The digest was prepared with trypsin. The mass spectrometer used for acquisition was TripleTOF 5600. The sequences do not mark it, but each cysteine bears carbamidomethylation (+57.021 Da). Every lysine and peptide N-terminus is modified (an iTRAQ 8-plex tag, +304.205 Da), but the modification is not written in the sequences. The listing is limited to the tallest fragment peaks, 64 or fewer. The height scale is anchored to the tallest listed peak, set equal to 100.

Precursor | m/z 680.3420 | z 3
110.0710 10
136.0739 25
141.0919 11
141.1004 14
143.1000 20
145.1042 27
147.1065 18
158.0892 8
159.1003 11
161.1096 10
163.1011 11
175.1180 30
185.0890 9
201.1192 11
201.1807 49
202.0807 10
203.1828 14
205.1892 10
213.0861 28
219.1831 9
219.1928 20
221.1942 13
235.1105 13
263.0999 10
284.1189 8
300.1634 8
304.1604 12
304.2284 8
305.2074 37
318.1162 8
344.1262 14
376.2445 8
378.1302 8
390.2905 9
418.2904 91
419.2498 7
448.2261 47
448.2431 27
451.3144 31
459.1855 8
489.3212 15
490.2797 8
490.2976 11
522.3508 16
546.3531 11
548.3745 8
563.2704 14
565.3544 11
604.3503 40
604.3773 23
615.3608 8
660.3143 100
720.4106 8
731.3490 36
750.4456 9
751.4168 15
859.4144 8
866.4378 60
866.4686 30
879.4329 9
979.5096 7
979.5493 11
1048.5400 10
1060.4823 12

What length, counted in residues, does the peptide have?
16 residues.

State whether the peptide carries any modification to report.
None.

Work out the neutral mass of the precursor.
2038.004 Da = 3 × (m/z − 1.00728).

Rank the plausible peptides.
IADFDLSNQAPDMAAR, probability 99%

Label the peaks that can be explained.
mz,ion
175.1180,y1 +R
159.1003,y3²⁺ +AA
448.2261,y4 +M
563.2704,y5 +D
660.3143,y6 +P
731.3490,y7 +A
859.4144,y8 +Q
1060.4823,y10 +SN
418.2904,b1 +I
604.3503,b3 +AD
751.4168,b4 +F
866.4686,b5 +D
979.5493,b6 +L
300.1634,y3-NH3
344.1262,int. PDM
378.1302,int. DFD

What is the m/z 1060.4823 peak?
Assignment for m/z 1060.4823: y10, i.e. the last 10 residues (SNQAPDMAAR), charge 1+.